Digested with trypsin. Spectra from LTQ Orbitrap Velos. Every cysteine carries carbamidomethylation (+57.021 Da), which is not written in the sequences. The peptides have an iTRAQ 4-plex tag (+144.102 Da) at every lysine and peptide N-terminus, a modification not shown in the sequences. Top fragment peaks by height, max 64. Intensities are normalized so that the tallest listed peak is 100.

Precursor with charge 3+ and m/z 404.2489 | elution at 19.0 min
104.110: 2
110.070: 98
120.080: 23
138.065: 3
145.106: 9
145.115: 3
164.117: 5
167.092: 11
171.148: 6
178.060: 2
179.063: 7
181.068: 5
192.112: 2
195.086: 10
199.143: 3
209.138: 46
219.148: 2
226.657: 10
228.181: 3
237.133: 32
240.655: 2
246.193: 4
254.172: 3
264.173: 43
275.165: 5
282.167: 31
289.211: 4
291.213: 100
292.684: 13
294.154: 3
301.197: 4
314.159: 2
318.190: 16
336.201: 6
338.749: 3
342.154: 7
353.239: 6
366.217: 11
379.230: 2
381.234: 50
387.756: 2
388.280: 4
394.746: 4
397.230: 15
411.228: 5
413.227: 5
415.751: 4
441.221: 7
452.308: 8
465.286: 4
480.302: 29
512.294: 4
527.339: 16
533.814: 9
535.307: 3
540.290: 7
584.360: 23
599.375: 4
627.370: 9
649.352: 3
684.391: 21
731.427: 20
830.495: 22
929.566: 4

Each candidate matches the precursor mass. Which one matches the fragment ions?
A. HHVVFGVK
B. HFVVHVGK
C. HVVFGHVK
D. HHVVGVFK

Option C.

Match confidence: 99%
Matched peaks: imm(H) (110.070) | imm(F) (120.080) | int GH-CO (167.092) | int VV-CO (171.148) | int GH (195.086) | int VV (199.143) | int HV-CO (209.138) | int HV (237.133) | b3²⁺ (240.655) | a1 (254.172) | y3²⁺ (264.173) | b1 (282.167) | y1 (291.213) | y4²⁺ (292.684) | int GHV (294.154) | int FGH (342.154) | a2 (353.239) | y5²⁺ (366.217) | b2 (381.234) | b6²⁺ (411.228) | y6²⁺ (415.751) | int VFGH (441.221) | a3 (452.308) | y7²⁺ (465.286) | b3 (480.302) | y3 (527.339) | y4 (584.360) | a4 (599.375) | b4 (627.370) | b5 (684.391) | y5 (731.427) | y6 (830.495) | y7 (929.566)